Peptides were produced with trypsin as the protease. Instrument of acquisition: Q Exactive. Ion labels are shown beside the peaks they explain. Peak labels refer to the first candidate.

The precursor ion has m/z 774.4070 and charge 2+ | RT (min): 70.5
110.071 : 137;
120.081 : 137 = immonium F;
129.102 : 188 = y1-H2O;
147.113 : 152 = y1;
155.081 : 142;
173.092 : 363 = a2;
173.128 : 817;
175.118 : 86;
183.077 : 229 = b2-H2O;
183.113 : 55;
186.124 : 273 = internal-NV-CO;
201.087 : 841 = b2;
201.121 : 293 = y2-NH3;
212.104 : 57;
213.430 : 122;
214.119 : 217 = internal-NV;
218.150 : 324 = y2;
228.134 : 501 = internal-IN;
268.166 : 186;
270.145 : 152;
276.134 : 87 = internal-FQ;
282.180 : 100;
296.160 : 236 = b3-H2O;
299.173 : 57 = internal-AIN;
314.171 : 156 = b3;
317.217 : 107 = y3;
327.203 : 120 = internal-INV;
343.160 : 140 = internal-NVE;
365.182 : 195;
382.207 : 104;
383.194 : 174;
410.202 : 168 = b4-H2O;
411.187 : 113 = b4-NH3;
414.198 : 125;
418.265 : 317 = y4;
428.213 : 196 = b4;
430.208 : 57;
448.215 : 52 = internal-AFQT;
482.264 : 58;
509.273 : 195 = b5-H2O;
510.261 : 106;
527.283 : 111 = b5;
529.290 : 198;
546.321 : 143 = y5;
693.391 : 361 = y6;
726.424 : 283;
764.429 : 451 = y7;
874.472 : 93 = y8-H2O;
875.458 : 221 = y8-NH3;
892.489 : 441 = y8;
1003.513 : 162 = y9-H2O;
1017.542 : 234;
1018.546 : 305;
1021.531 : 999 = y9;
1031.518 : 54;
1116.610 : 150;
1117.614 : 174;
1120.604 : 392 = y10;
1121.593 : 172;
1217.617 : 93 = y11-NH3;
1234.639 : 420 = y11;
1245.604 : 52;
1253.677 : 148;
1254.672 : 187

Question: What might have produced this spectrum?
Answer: EAINVEQAFQTVAK
Match probability: 99%